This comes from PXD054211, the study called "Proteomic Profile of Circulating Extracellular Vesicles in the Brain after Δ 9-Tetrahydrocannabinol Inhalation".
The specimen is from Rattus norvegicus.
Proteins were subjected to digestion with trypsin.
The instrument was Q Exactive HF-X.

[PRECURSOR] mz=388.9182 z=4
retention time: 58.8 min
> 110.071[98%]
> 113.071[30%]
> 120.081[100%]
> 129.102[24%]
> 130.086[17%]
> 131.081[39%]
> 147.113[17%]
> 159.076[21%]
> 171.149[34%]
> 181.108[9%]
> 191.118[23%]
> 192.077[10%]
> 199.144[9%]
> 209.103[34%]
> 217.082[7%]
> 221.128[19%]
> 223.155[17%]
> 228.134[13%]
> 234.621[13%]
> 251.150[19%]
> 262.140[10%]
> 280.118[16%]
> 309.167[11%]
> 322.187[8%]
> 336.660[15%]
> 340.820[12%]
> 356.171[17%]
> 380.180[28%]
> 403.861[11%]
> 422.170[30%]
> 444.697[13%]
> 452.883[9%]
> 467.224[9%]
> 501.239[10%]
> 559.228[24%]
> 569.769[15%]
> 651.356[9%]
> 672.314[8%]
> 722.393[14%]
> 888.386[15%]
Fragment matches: none made
Best hit: unassigned
Observed mass: 1551.644 Da